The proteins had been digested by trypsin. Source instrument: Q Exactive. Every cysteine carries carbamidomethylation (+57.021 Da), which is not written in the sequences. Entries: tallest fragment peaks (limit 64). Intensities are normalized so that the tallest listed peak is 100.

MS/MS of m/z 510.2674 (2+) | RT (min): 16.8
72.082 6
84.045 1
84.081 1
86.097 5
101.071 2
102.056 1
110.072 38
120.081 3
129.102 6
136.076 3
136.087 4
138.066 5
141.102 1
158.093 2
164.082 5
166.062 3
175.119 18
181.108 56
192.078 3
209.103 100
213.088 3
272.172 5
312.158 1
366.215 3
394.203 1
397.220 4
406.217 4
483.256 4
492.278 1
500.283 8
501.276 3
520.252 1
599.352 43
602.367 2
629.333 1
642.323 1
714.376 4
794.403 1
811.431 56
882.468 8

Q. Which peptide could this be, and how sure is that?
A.
#1 HAPDVPVER, 99%

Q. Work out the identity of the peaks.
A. b2 209.103 | a2 181.108 | y7 811.431 | y5 599.352 | H immonium 110.072 | y1 175.119 | y4 500.283 | y8 882.468 | V immonium 72.082 | y7^2 406.217 | y4-17 483.256 | y6 714.376 | int PD 213.088 | y1-17 158.093 | b5 520.252 | y7-17 794.403 | E immonium 102.056 | E-18 immonium 84.045 | int PDV 312.158

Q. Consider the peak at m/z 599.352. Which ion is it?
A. The peak at m/z 599.352 is the ion y5, which here means the last 5 residues (VPVER), charge 1+.

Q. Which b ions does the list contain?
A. b2 and b5.

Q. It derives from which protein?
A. UDP-N-acetylmuramoylalanine--D-glutamate ligase (murD, Q0RNP3), residues 401 to 409.

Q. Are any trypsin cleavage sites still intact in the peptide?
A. None present.